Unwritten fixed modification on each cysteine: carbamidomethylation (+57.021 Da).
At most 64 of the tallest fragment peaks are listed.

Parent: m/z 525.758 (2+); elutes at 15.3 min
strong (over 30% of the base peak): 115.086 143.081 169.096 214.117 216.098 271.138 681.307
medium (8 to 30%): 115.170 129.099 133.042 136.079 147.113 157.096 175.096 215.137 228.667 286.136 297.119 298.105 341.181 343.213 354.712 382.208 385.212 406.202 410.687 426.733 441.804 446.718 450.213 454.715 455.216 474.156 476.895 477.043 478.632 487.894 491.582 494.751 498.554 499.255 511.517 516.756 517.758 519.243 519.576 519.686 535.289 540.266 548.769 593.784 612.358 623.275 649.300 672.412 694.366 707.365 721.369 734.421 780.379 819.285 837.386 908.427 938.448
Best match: AAAGVEFEEK [0.99]
Chemical formula: C46H71N11O17; Monoisotopic mass: 1049.5029 Da; Explained intensity: 35%; Bonds covered: 6 of 9; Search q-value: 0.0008; Precursor neutral mass: 1049.501 Da; Cleavage: one end was not made by the enzyme; Stretches of unproven order: F7-E9
Annotated peaks: a2+ (115.086); b2+ (143.081); y1+ (147.113); b3+ (214.117); b4+ (271.138); int GVE (286.136); y7-NH3++ (410.687); y8++ (454.715); b6+ (499.255); p-H2O++ (516.756); y5+ (681.307); y6+ (780.379); y7+ (837.386); y8+ (908.427)

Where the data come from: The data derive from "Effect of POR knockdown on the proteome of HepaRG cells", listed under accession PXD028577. Material from Homo sapiens was analysed. Experimental condition: strain: HepaRG; material: differentiated HepaRG cells. The protease used was trypsin. The experiment used 6550 iFunnel Q-TOF LC/MS as its mass spectrometer.